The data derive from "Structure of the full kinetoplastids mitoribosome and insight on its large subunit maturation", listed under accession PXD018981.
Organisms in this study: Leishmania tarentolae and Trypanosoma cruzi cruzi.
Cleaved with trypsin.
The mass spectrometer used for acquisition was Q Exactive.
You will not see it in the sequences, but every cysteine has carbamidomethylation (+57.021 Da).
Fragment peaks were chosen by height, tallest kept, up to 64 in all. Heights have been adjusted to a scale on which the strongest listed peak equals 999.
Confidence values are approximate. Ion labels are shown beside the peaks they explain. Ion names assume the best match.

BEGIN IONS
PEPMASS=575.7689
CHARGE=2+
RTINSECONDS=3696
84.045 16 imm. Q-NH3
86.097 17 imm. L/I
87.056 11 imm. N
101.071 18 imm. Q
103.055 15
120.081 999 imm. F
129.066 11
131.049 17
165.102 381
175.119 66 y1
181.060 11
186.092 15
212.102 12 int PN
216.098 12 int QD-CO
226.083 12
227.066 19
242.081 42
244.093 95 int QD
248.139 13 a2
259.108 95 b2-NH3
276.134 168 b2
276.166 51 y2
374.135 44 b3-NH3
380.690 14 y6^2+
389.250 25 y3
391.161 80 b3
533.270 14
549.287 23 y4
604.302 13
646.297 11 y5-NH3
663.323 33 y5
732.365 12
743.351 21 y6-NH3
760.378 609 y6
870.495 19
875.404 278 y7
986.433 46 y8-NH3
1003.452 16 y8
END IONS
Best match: FQDPNCLTR (almost certain, 99%)
Modifications: only the fixed ones
Elemental formula: C48H75N15O16S
Matched intensity: 83%
Backbone bonds with an ion: 8 of 8
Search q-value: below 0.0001
Taxon: Leishmania tarentolae
Observed mass: 1149.523 Da
Another precursor seems to contribute: LQAHIHAVPGTATNASGAATAGER, 4+, precursor 576.05. Ions: y5 533.27, y6 604.30, y8 732.37, b8 870.50